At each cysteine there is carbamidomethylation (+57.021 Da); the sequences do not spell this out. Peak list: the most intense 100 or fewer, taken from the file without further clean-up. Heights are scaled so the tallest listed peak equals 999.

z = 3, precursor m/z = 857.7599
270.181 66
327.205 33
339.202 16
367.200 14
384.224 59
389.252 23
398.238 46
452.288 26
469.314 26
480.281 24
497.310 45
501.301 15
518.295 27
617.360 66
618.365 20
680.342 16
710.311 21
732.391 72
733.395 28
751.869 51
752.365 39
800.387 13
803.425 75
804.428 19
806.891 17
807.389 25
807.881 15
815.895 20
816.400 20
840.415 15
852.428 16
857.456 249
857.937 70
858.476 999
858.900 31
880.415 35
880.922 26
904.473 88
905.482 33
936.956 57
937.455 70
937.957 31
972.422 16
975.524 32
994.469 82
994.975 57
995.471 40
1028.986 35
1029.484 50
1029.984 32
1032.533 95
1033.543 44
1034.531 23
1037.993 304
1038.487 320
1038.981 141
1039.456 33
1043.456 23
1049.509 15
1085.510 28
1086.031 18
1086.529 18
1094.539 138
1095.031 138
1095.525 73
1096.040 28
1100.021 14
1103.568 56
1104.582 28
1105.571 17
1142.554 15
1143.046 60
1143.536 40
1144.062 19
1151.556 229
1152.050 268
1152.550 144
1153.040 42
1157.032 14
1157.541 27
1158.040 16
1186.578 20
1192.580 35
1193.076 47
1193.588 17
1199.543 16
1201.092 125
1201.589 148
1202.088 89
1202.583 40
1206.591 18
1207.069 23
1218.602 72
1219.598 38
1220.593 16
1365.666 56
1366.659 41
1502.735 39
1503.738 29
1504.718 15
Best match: AVVNLSDLEQHFDAGATADVETLR
Confidence: 99%
Formula: C110H175N31O40
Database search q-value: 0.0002
Species: Myxococcus xanthus
Observed mass: 2570.258 Da
Termini: one end was not made by the enzyme
Identified fragments: 270.181 = b3, 327.205 = internal VNL, 367.200 = b4-NH3, 384.224 = b4, 389.252 = y3, 469.314 = a5, 480.281 = b5-NH3, 497.310 = b5, 518.295 = y4, 617.360 = y5, 618.365 = y5 M+1, 732.391 = y6, 733.395 = y6 M+1, 751.869 = y14++, 752.365 = y14++ M+1, 803.425 = y7, 804.428 = y7 M+1, 806.891 = y15-H2O++, 807.389 = y15-NH3++, 815.895 = y15++, 816.400 = y15++ M+1, 880.415 = y16++, 880.922 = y16++ M+1, 904.473 = y8, 905.482 = y8 M+1, 936.956 = y17++, 937.455 = y17++ M+1, 937.957 = y17++ M+2, 975.524 = y9, 994.469 = y18++, 994.975 = y18++ M+1, 995.471 = y18++ M+2, 1028.986 = y19-H2O++, 1029.484 = y19-NH3++, 1029.984 = y19-NH3++ M+1, 1032.533 = y10, 1033.543 = y10 M+1, 1037.993 = y19++, 1038.487 = y19++ M+1, 1038.981 = y19++ M+2, 1085.510 = y20-H2O++, 1086.031 = y20-NH3++, 1086.529 = y20-NH3++ M+1, 1094.539 = y20++, 1103.568 = y11, 1142.554 = b22++, 1143.046 = y21-NH3++, 1151.556 = y21++, 1152.050 = y21++ M+1, 1152.550 = y21++ M+2, 1192.580 = y22-NH3++, 1193.076 = y22-NH3++ M+1, 1193.588 = y22-NH3++ M+2, 1201.092 = y22++, 1201.589 = y22++ M+1, 1202.088 = y22++ M+2, 1202.583 = y22++ M+3, 1206.591 = b11, 1218.602 = y12, 1219.598 = y12 M+1, 1220.593 = y12 M+2, 1365.666 = y13, 1366.659 = y13 M+1, 1502.735 = y14, 1503.738 = y14 M+1

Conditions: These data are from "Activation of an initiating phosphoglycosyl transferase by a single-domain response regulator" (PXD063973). Sample from Myxococcus xanthus DK 1622. Sample conditions: strain: DK1622 background; material: cells. Digested with trypsin. Fragment spectra were generated by HCD and measured on Orbitrap Exploris 480.